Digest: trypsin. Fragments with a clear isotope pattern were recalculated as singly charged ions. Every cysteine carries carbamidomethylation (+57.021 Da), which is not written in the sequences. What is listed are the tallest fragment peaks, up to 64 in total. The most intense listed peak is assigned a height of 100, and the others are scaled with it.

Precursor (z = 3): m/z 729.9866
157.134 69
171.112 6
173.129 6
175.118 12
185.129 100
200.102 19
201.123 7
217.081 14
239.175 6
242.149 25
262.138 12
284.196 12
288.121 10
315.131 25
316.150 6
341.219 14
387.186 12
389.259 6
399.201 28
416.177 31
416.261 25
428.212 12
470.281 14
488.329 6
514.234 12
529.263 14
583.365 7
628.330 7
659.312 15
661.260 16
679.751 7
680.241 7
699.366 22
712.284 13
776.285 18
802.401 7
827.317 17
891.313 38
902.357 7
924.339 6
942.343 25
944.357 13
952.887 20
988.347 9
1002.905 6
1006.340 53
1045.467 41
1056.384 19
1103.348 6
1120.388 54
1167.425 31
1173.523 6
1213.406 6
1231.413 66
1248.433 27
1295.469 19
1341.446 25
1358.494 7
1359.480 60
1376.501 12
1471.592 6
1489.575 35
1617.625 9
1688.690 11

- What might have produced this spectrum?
  IAVTDAQLQQNN[Deamidated]DDM[Oxidation]DHDK
Chance of being right: 0.98
Other possibilities: -

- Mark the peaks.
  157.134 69 a2
171.112 6 int(AV)
173.129 6 int(VT-CO)
175.118 12 none
185.129 100 b2
200.102 19 y3++
201.123 7 int(VT)
217.081 14 int(TD)
239.175 6 none
242.149 25 int(QL)
262.138 12 y2
284.196 12 b3
288.121 10 int(TDA)
315.131 25 int(DAQ)
316.150 6 int(VTD)
341.219 14 none
387.186 12 int(AVTD)
389.259 6 none
399.201 28 y3
416.177 31 int(TDAQ)
416.261 25 none
428.212 12 int(DAQL)
470.281 14 none
488.329 6 none
514.234 12 y4
529.263 14 none
583.365 7 none
628.330 7 none
659.312 15 none
661.260 16 y5
679.751 7 y11-H2O++
680.241 7 y11-NH3++
699.366 22 b7
712.284 13 y6-CH4SO
776.285 18 y6
802.401 7 none
827.317 17 y7-CH4SO
891.313 38 y7
902.357 7 y15++
924.339 6 none
942.343 25 y8-CH4SO
944.357 13 y16-NH3++
952.887 20 y16++
988.347 9 y8-H2O
1002.905 6 none
1006.340 53 y8
1045.467 41 none
1056.384 19 y9-CH4SO
1103.348 6 y9-NH3
1120.388 54 y9
1167.425 31 none
1173.523 6 none
1213.406 6 none
1231.413 66 y10-NH3
1248.433 27 y10
1295.469 19 none
1341.446 25 none
1358.494 7 y11-H2O
1359.480 60 y11-NH3
1376.501 12 y11
1471.592 6 y12-H2O
1489.575 35 y12
1617.625 9 y13
1688.690 11 y14

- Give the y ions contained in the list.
  y2, y3, y4, y5, y6, y7, y8, y9, y10, y11, y12, y13, y14, y15 and y16.